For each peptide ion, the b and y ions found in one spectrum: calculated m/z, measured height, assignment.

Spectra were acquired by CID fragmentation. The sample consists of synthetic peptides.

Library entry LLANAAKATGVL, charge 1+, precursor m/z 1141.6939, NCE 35
483.29: I = 30 b5
554.33: I = 80 b6
588.37: I = 100 y6
659.41: I = 60 y7
682.42: I = 100 b7
730.45: I = 40 y8
753.46: I = 280 b8
844.49: I = 40 y9
854.51: I = 250 b9
911.53: I = 120 b10
915.53: I = 80 y10
1010.60: I = 999 b11
1028.61: I = 50 y11

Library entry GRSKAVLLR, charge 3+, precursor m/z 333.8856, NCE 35
175.12: I = 110 y1
201.15: I = 40 y3++
214.13: I = 50 b2
215.13: I = 50 b4++
250.65: I = 310 b5++
286.20: I = 470 y5++
288.20: I = 320 y2
300.18: I = 240 b6++
301.16: I = 110 b3
350.25: I = 290 y6++
356.73: I = 70 b7++
393.76: I = 40 y7++
401.29: I = 999 y3
413.27: I = 40 b8++
429.26: I = 370 b4
471.81: I = 20 y8++
500.36: I = 340 y4
571.39: I = 70 y5
599.36: I = 20 b6

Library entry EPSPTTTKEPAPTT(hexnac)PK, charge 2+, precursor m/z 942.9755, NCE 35
512.24: I = 20 b5
548.29: I = 40 y3
586.31: I = 20 y9++
618.81: I = 40 b12++
687.36: I = 20 y11++
737.89: I = 40 y12++
746.39: I = 140 y5
786.41: I = 80 y13++
817.43: I = 10 y6
821.40: I = 50 b14++
829.93: I = 210 y14++
842.43: I = 450 b8
869.92: I = 80 b15++
878.45: I = 999 y15++
914.48: I = 350 y7
971.47: I = 90 b9
1043.53: I = 150 y8
1139.56: I = 40 b11
1171.62: I = 60 y9
1272.67: I = 70 y10
1337.66: I = 30 b13
1373.72: I = 10 y11
1641.79: I = 40 b14

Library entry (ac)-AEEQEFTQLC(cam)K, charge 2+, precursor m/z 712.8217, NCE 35
243.10: I = 60 b2
307.14: I = 370 y2
325.17: I = 220 y5++
372.14: I = 210 b3
420.23: I = 529 y3
463.23: I = 40 y7++
500.20: I = 130 b4
527.26: I = 100 y8++
548.29: I = 579 y4
591.78: I = 190 y9++
629.24: I = 999 b5
649.33: I = 839 y5
656.30: I = 559 y10++
776.31: I = 579 b6
796.40: I = 539 y6
877.36: I = 549 b7
925.44: I = 410 y7
1005.42: I = 190 b8
1053.50: I = 180 y8
1118.50: I = 549 b9
1182.55: I = 110 y9
1278.53: I = 400 b10

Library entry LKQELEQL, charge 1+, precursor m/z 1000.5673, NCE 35
370.24: I = 40 b3
389.20: I = 20 y3
499.29: I = 170 b4
502.29: I = 20 y4
612.37: I = 330 b5
631.33: I = 40 y5
741.41: I = 829 b6
759.39: I = 170 y6
869.47: I = 999 b7
887.48: I = 170 y7

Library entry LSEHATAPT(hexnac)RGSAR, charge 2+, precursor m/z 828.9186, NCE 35
246.16: I = 10 y2
390.21: I = 60 y4
467.22: I = 40 b4
538.26: I = 130 b5
546.31: I = 10 y5
556.27: I = 20 b9++
595.81: I = 30 y10++
639.31: I = 70 b6
662.83: I = 10 b11++
664.34: I = 999 y11++
706.34: I = 110 b12++
710.35: I = 220 b7
728.86: I = 200 y12++
772.38: I = 50 y13++
807.40: I = 110 b8
1119.58: I = 60 y9
1190.61: I = 40 y10
1267.63: I = 40 b10
1411.68: I = 20 b12
1482.72: I = 150 b13

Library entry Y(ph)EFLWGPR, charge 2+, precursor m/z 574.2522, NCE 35
175.12: I = 40 y1
272.17: I = 80 y2
329.19: I = 999 y3
373.08: I = 370 b2
388.22: I = 10 y6++
452.74: I = 20 y7++
515.27: I = 669 y4
520.15: I = 270 b3
628.36: I = 260 y5
633.23: I = 380 b4
775.42: I = 539 y6
819.31: I = 819 b5
876.33: I = 80 b6
904.47: I = 30 y7
973.39: I = 30 b7

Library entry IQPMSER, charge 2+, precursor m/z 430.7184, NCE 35
242.15: I = 370 b2
310.15: I = 40 y5++
374.18: I = 20 y6++
619.29: I = 999 y5